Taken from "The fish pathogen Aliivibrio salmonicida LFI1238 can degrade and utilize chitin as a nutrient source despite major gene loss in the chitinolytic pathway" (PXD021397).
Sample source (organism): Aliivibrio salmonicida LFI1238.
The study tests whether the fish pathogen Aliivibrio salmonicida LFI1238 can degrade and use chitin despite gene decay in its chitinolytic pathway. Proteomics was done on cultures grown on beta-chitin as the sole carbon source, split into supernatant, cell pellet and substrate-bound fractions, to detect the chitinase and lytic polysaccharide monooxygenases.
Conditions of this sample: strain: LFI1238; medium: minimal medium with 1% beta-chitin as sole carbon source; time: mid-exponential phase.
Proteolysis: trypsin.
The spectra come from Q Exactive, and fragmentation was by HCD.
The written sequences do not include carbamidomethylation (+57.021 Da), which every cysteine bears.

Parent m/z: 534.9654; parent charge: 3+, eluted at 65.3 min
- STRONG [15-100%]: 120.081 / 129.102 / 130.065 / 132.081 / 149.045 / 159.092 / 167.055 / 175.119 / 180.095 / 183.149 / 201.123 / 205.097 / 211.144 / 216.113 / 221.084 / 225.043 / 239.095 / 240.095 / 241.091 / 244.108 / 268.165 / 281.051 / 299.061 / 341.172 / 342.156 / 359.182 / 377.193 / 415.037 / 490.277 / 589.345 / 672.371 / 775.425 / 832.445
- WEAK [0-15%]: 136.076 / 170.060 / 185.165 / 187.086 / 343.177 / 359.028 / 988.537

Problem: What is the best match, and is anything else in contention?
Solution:
- FGLSPLGVGWVIW(ox)R (90%)

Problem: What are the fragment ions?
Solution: y(2)-H2O 359.182, imm. F 120.081, imm. W 159.092, y(1) 175.119, y(4) 589.345, y(6) 832.445, y(3) 490.277, y(2) 377.193, y(5) 775.425, int. PLG 268.165, b(7) 672.371, b(2) 205.097, b(2)-H2O 187.086, y(8) 988.537, int. VGW 343.177

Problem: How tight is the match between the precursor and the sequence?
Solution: That is an error of +1.6 ppm, since the calculated m/z is 534.9646.

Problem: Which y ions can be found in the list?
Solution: y1, y2, y3, y4, y5, y6 and y8.

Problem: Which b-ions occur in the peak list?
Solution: b2 and b7.